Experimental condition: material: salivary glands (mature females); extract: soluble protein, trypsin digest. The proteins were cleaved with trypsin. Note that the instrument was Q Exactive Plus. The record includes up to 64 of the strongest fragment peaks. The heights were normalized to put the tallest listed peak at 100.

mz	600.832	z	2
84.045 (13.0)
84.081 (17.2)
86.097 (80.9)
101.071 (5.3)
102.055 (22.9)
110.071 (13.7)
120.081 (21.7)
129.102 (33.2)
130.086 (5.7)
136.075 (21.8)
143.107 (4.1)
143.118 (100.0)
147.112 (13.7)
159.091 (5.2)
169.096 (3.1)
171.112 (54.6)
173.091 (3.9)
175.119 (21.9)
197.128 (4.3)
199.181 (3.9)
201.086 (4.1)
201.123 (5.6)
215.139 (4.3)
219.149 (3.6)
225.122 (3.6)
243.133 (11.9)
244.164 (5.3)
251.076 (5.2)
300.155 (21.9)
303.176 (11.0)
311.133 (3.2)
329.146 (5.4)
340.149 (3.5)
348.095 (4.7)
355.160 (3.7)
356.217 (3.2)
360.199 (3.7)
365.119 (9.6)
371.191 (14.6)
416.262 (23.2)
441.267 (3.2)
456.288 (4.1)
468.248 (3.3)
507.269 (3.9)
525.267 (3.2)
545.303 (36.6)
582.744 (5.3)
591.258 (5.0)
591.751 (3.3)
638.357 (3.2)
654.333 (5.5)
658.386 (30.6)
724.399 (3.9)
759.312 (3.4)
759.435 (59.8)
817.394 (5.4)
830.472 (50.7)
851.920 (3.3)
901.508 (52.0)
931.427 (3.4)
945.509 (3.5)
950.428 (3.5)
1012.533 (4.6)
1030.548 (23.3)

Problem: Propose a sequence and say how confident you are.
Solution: GIEAATLELQR
Reliability: 0.99

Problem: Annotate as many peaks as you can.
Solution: 84.045 = Imm-E-H2O, 86.097 = Imm-L/I, 101.071 = Imm-Q, 102.055 = Imm-E, 143.118 = a2, 171.112 = b2, 173.091 = internal AT, 175.119 = y1, 197.128 = internal TL-H2O, 201.086 = internal EA, 215.139 = internal TL, 225.122 = internal IE-H2O, 243.133 = internal IE, 300.155 = b3, 303.176 = y2, 356.217 = internal LEL, 371.191 = b4, 416.262 = y3, 507.269 = y9-NH3 2+, 525.267 = b6-H2O, 545.303 = y4, 658.386 = y5, 759.435 = y6, 830.472 = y7, 901.508 = y8, 1012.533 = y9-H2O, 1030.548 = y9

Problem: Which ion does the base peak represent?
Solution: The ion at m/z 143.118 is a2, corresponding to the first 2 residues (GI), charge 1+, minus CO.

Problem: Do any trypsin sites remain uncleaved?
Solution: Missed sites: 0.